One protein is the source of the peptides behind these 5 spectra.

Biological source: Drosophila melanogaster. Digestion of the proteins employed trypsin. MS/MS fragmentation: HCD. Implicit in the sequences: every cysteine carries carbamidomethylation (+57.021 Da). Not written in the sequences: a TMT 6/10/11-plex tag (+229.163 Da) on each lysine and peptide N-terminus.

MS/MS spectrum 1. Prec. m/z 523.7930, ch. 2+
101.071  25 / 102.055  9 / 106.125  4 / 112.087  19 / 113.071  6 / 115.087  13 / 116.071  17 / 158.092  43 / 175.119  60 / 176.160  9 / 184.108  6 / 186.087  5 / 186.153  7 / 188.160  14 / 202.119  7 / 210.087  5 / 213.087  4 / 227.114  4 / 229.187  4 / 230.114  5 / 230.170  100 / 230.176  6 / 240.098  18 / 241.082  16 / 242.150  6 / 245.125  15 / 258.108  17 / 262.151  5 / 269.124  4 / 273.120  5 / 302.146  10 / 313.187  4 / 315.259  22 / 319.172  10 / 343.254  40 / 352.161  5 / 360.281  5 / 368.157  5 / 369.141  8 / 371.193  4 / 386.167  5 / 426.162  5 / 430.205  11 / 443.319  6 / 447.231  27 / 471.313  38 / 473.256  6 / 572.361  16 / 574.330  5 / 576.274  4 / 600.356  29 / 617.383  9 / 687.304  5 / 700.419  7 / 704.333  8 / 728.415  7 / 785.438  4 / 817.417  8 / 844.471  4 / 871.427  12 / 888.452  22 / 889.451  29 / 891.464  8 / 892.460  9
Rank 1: LQEQGSR
How sure: 99%
Fragment matches:
101.071  25 <Imm-Q> / 102.055  9 <Imm-E> / 106.125  4 <unassigned> / 112.087  19 <Imm-R-NH3> / 113.071  6 <unassigned> / 115.087  13 <unassigned> / 116.071  17 <unassigned> / 158.092  43 <y(1)-NH3> / 175.119  60 <y(1)> / 176.160  9 <unassigned> / 184.108  6 <unassigned> / 186.087  5 <int QG> / 186.153  7 <unassigned> / 188.160  14 <unassigned> / 202.119  7 <unassigned> / 210.087  5 <unassigned> / 213.087  4 <unassigned> / 227.114  4 <unassigned> / 229.187  4 <unassigned> / 230.114  5 <int QE-CO> / 230.170  100 <intact tag> / 230.176  6 <unassigned> / 240.098  18 <int QE-H2O> / 241.082  16 <unassigned> / 242.150  6 <unassigned> / 245.125  15 <y(2)-NH3> / 258.108  17 <int QE> / 262.151  5 <y(2)> / 269.124  4 <unassigned> / 273.120  5 <int QGS> / 302.146  10 <y(3)-NH3> / 313.187  4 <unassigned> / 315.259  22 <a(1)> / 319.172  10 <y(3)> / 343.254  40 <b(1)> / 352.161  5 <unassigned> / 360.281  5 <unassigned> / 368.157  5 <int QEQ-H2O> / 369.141  8 <unassigned> / 371.193  4 <unassigned> / 386.167  5 <int QEQ> / 426.162  5 <unassigned> / 430.205  11 <y(4)-NH3> / 443.319  6 <a(2)> / 447.231  27 <y(4)> / 471.313  38 <b(2)> / 473.256  6 <unassigned> / 572.361  16 <a(3)> / 574.330  5 <unassigned> / 576.274  4 <y(5)> / 600.356  29 <b(3)> / 617.383  9 <unassigned> / 687.304  5 <y(6)-NH3> / 700.419  7 <a(4)> / 704.333  8 <y(6)> / 728.415  7 <b(4)> / 785.438  4 <b(5)> / 817.417  8 <unassigned> / 844.471  4 <unassigned> / 871.427  12 <unassigned> / 888.452  22 <unassigned> / 889.451  29 <unassigned> / 891.464  8 <unassigned> / 892.460  9 <unassigned>

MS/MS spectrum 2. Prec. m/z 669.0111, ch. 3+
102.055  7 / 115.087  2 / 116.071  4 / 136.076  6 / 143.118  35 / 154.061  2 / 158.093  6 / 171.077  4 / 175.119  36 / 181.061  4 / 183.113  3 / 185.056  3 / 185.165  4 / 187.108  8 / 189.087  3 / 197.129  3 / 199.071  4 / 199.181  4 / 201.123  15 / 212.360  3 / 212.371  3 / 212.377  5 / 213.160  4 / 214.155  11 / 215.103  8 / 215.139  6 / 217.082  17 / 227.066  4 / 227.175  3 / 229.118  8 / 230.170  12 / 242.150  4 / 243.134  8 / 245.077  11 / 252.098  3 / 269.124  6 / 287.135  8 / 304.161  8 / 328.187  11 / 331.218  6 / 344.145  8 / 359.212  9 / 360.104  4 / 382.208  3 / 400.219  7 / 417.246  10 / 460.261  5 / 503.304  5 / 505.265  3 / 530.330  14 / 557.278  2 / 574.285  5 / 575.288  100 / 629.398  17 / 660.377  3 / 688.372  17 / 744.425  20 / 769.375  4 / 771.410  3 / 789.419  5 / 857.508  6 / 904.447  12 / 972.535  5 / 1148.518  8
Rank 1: ETDITDEDIDVILER
How sure: 99%
Fragment matches:
102.055  7 <Imm-E> / 115.087  2 <unassigned> / 116.071  4 <unassigned> / 136.076  6 <unassigned> / 143.118  35 <unassigned> / 154.061  2 <unassigned> / 158.093  6 <y(1)-NH3> / 171.077  4 <unassigned> / 175.119  36 <y(1)> / 181.061  4 <unassigned> / 183.113  3 <unassigned> / 185.056  3 <unassigned> / 185.165  4 <int VI-CO> / 187.108  8 <int DV-CO> / 189.087  3 <int TD-CO> / 197.129  3 <int IT-H2O> / 199.071  4 <int TD-H2O> / 199.181  4 <int IL-CO> / 201.123  15 <int DI-CO> / 212.360  3 <unassigned> / 212.371  3 <unassigned> / 212.377  5 <unassigned> / 213.160  4 <int VI> / 214.155  11 <unassigned> / 215.103  8 <int DV> / 215.139  6 <int IT> / 217.082  17 <int TD> / 227.066  4 <int DE-H2O> / 227.175  3 <int IL> / 229.118  8 <int DI> / 230.170  12 <intact tag> / 242.150  4 <unassigned> / 243.134  8 <int LE> / 245.077  11 <int DE> / 252.098  3 <unassigned> / 269.124  6 <unassigned> / 287.135  8 <y(2)-NH3> / 304.161  8 <y(2)> / 328.187  11 <int IDV> / 331.218  6 <a(1)> / 344.145  8 <int DID> / 359.212  9 <b(1)> / 360.104  4 <int DED> / 382.208  3 <unassigned> / 400.219  7 <y(3)-NH3> / 417.246  10 <y(3)> / 460.261  5 <b(2)> / 503.304  5 <unassigned> / 505.265  3 <unassigned> / 530.330  14 <y(4)> / 557.278  2 <b(3)-H2O> / 574.285  5 <unassigned> / 575.288  100 <b(3)> / 629.398  17 <y(5)> / 660.377  3 <a(4)> / 688.372  17 <b(4)> / 744.425  20 <y(6)> / 769.375  4 <unassigned> / 771.410  3 <b(5)-H2O> / 789.419  5 <b(5)> / 857.508  6 <y(7)> / 904.447  12 <b(6)> / 972.535  5 <y(8)> / 1148.518  8 <b(8)>

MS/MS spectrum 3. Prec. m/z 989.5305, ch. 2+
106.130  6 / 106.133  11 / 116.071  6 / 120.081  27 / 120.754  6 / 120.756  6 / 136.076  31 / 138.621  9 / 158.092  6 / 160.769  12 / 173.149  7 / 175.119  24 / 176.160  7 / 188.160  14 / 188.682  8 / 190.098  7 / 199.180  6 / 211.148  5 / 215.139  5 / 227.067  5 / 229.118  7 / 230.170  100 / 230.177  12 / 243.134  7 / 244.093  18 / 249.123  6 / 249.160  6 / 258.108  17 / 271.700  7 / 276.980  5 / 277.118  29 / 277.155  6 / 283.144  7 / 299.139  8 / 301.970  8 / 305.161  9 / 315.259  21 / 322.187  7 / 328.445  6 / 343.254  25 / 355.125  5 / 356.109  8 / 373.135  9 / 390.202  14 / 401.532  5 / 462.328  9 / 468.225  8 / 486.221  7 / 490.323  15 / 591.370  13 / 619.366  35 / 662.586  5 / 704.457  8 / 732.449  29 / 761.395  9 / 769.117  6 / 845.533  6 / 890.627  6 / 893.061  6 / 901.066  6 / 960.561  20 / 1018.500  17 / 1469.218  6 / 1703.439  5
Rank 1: LFELLDQEIYYFR
How sure: 99%
Fragment matches:
106.130  6 <unassigned> / 106.133  11 <unassigned> / 116.071  6 <unassigned> / 120.081  27 <Imm-F> / 120.754  6 <unassigned> / 120.756  6 <unassigned> / 136.076  31 <Imm-Y> / 138.621  9 <unassigned> / 158.092  6 <y(1)-NH3> / 160.769  12 <unassigned> / 173.149  7 <unassigned> / 175.119  24 <y(1)> / 176.160  7 <unassigned> / 188.160  14 <unassigned> / 188.682  8 <unassigned> / 190.098  7 <unassigned> / 199.180  6 <unassigned> / 211.148  5 <unassigned> / 215.139  5 <int EL-CO> / 227.067  5 <unassigned> / 229.118  7 <int LD> / 230.170  100 <intact tag> / 230.177  12 <unassigned> / 243.134  7 <int EL> / 244.093  18 <int DQ> / 249.123  6 <int FE-CO> / 249.160  6 <int IY-CO> / 258.108  17 <int QE> / 271.700  7 <unassigned> / 276.980  5 <unassigned> / 277.118  29 <int FE> / 277.155  6 <int IY> / 283.144  7 <unassigned> / 299.139  8 <unassigned> / 301.970  8 <unassigned> / 305.161  9 <y(2)-NH3> / 315.259  21 <a(1)> / 322.187  7 <y(2)> / 328.445  6 <unassigned> / 343.254  25 <b(1)> / 355.125  5 <int DQE-H2O> / 356.109  8 <unassigned> / 373.135  9 <int DQE> / 390.202  14 <int FEL> / 401.532  5 <unassigned> / 462.328  9 <a(2)> / 468.225  8 <y(3)-NH3> / 486.221  7 <int LDQE> / 490.323  15 <b(2)> / 591.370  13 <a(3)> / 619.366  35 <b(3)> / 662.586  5 <unassigned> / 704.457  8 <a(4)> / 732.449  29 <b(4)> / 761.395  9 <y(5)> / 769.117  6 <unassigned> / 845.533  6 <b(5)> / 890.627  6 <unassigned> / 893.061  6 <unassigned> / 901.066  6 <unassigned> / 960.561  20 <b(6)> / 1018.500  17 <y(7)> / 1469.218  6 <unassigned> / 1703.439  5 <unassigned>

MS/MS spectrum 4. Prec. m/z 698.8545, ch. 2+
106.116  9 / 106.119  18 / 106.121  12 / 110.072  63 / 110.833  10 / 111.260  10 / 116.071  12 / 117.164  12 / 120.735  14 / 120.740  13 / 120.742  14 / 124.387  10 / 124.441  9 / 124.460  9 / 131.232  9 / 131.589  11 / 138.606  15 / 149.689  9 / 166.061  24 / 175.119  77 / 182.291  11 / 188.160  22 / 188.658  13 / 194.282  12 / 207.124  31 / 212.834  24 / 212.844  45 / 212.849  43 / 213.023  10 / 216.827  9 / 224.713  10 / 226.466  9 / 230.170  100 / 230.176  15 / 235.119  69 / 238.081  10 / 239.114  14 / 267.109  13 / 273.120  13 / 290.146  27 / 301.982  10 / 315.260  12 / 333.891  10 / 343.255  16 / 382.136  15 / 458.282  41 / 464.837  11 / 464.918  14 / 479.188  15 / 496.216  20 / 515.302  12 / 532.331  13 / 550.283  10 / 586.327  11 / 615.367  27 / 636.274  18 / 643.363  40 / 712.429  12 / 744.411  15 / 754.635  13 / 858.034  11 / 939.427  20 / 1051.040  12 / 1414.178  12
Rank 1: LDGQTPHEDR
How sure: 99%
Fragment matches:
106.116  9 <unassigned> / 106.119  18 <unassigned> / 106.121  12 <unassigned> / 110.072  63 <Imm-H> / 110.833  10 <unassigned> / 111.260  10 <unassigned> / 116.071  12 <unassigned> / 117.164  12 <unassigned> / 120.735  14 <unassigned> / 120.740  13 <unassigned> / 120.742  14 <unassigned> / 124.387  10 <unassigned> / 124.441  9 <unassigned> / 124.460  9 <unassigned> / 131.232  9 <unassigned> / 131.589  11 <unassigned> / 138.606  15 <unassigned> / 149.689  9 <unassigned> / 166.061  24 <unassigned> / 175.119  77 <y(1)> / 182.291  11 <unassigned> / 188.160  22 <unassigned> / 188.658  13 <unassigned> / 194.282  12 <unassigned> / 207.124  31 <unassigned> / 212.834  24 <unassigned> / 212.844  45 <unassigned> / 212.849  43 <unassigned> / 213.023  10 <unassigned> / 216.827  9 <unassigned> / 224.713  10 <unassigned> / 226.466  9 <unassigned> / 230.170  100 <intact tag> / 230.176  15 <unassigned> / 235.119  69 <unassigned> / 238.081  10 <unassigned> / 239.114  14 <unassigned> / 267.109  13 <unassigned> / 273.120  13 <y(2)-NH3> / 290.146  27 <y(2)> / 301.982  10 <unassigned> / 315.260  12 <a(1)> / 333.891  10 <unassigned> / 343.255  16 <b(1)> / 382.136  15 <int HED> / 458.282  41 <b(2)> / 464.837  11 <unassigned> / 464.918  14 <unassigned> / 479.188  15 <int PHED> / 496.216  20 <unassigned> / 515.302  12 <b(3)> / 532.331  13 <unassigned> / 550.283  10 <unassigned> / 586.327  11 <unassigned> / 615.367  27 <a(4)> / 636.274  18 <y(5)-NH3> / 643.363  40 <b(4)> / 712.429  12 <unassigned> / 744.411  15 <b(5)> / 754.635  13 <unassigned> / 858.034  11 <unassigned> / 939.427  20 <y(8)> / 1051.040  12 <unassigned> / 1414.178  12 <unassigned>

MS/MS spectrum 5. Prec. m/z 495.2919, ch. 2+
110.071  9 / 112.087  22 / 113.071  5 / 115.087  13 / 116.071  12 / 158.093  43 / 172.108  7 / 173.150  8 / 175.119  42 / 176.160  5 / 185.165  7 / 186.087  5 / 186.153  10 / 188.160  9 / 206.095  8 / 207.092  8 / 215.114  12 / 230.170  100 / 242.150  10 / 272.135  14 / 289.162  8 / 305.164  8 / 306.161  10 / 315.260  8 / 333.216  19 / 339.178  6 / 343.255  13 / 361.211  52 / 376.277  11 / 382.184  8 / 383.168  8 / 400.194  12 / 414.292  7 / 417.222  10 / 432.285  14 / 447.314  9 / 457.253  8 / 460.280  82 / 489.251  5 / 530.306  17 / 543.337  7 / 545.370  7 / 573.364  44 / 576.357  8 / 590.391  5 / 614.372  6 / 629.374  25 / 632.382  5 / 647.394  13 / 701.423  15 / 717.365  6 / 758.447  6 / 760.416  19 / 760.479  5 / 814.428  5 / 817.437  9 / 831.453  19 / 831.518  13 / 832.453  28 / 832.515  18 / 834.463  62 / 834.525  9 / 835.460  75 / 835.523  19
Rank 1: MVIQGGR
How sure: 99%
Fragment matches:
110.071  9 <unassigned> / 112.087  22 <Imm-R-NH3> / 113.071  5 <unassigned> / 115.087  13 <unassigned> / 116.071  12 <unassigned> / 158.093  43 <y(1)-NH3> / 172.108  7 <unassigned> / 173.150  8 <unassigned> / 175.119  42 <y(1)> / 176.160  5 <unassigned> / 185.165  7 <unassigned> / 186.087  5 <unassigned> / 186.153  10 <unassigned> / 188.160  9 <unassigned> / 206.095  8 <unassigned> / 207.092  8 <unassigned> / 215.114  12 <y(2)-NH3> / 230.170  100 <intact tag> / 242.150  10 <unassigned> / 272.135  14 <y(3)-NH3> / 289.162  8 <y(3)> / 305.164  8 <unassigned> / 306.161  10 <unassigned> / 315.260  8 <unassigned> / 333.216  19 <a(1)> / 339.178  6 <unassigned> / 343.255  13 <unassigned> / 361.211  52 <b(1)> / 376.277  11 <unassigned> / 382.184  8 <unassigned> / 383.168  8 <unassigned> / 400.194  12 <y(4)-NH3> / 414.292  7 <unassigned> / 417.222  10 <y(4)> / 432.285  14 <a(2)> / 447.314  9 <unassigned> / 457.253  8 <unassigned> / 460.280  82 <b(2)> / 489.251  5 <unassigned> / 530.306  17 <y(5)> / 543.337  7 <unassigned> / 545.370  7 <a(3)> / 573.364  44 <b(3)> / 576.357  8 <unassigned> / 590.391  5 <unassigned> / 614.372  6 <unassigned> / 629.374  25 <y(6)> / 632.382  5 <unassigned> / 647.394  13 <unassigned> / 701.423  15 <b(4)> / 717.365  6 <unassigned> / 758.447  6 <b(5)> / 760.416  19 <unassigned> / 760.479  5 <unassigned> / 814.428  5 <unassigned> / 817.437  9 <unassigned> / 831.453  19 <unassigned> / 831.518  13 <unassigned> / 832.453  28 <unassigned> / 832.515  18 <unassigned> / 834.463  62 <unassigned> / 834.525  9 <unassigned> / 835.460  75 <unassigned> / 835.523  19 <unassigned>

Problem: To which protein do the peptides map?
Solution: Chromatin-remodeling complex ATPase chain Iswi (Iswi, Q24368).

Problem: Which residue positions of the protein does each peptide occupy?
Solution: LQEQGSR (443-449), LDGQTPHEDR (477-486), MVIQGGR (578-584), ETDITDEDIDVILER (614-628), LFELLDQEIYYFR (735-747).

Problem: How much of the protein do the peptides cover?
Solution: The protein has 1027 residues and they cover 52 of them (5%).